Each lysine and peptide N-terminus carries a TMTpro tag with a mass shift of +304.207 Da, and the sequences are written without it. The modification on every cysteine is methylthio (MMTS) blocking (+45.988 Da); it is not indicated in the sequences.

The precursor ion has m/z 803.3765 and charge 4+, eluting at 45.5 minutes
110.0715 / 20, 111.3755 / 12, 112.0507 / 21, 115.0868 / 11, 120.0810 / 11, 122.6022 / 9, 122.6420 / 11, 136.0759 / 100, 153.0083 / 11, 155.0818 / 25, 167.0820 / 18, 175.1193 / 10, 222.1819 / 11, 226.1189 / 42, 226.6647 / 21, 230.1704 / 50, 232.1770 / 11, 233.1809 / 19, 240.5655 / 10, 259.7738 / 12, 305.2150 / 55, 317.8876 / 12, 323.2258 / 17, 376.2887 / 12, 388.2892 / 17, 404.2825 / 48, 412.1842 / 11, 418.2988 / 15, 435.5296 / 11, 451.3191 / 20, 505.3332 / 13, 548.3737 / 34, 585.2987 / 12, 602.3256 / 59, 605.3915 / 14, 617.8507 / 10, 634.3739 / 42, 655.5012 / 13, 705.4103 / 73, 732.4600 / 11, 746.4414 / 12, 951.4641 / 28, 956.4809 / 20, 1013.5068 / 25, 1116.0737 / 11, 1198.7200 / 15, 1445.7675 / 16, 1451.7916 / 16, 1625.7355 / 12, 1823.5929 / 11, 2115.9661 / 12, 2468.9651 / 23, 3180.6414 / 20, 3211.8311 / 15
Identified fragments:
y6	602.3256
y9 +PQE	956.4809
y10 +G	1013.5068
b1 +V	404.2825
b2 +T	505.3332
b3 +E	634.3739
b4 +A	705.4103
b6 +PC	951.4641
y6-NH3	585.2987
a1	376.2887
int PGA	226.1189
int GPQE	412.1842
immonium Y	136.0759
whole tag	305.2150
Ranking: {"VTEAPCYPGAPSTEASGQTGPQEPTSARA": "90%"}
PTMs: only the fixed ones; Elemental formula: C128[13C]7H213N35[15N]2O49S2; Bonds covered: 8 of 28; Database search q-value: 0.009; Source protein: Alpha-taxilin (TXLNA, P40222); Protein's organism: Homo sapiens; Residues whose order the peaks leave open: P5-C6, Y7-T19, P21-E23, P24-A29

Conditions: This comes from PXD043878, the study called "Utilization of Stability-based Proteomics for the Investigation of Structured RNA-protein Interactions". The biological material was derived from Homo sapiens. Recorded for this sample: strain: LNCaP; material: nuclear lysate. Proteins were digested with trypsin. The peptide ions were fragmented by HCD; the mass spectrometer was Orbitrap Exploris 480.